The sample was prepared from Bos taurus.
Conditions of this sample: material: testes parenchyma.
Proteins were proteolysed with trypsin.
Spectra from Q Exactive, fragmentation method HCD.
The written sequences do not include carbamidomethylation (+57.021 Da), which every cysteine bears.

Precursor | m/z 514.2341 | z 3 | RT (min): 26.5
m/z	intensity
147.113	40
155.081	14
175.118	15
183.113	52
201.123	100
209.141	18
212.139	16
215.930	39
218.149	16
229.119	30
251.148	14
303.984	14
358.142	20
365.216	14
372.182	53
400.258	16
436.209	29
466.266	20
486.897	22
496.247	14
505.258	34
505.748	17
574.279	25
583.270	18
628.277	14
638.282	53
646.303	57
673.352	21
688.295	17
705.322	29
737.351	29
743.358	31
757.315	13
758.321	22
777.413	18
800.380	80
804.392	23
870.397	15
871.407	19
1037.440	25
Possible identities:
  EVM[Oxidation]KPDDDETFAK | 99%
Calculated monoisotopic mass: 1539.6763 Da | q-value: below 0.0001 | Protein's organism: Bos taurus | Observed mass: 1539.680 Da | Order not fixed by the main ion series: E1-V2, P5-E9
Fragment matches:
m/z 201.12: a2
m/z 183.11: y3++
m/z 147.11: y1
m/z 229.12: b2
m/z 1037.44: y9
m/z 466.27: y4
m/z 358.14: b3-H2O
m/z 583.27: y10++
m/z 218.15: y2
m/z 365.22: y3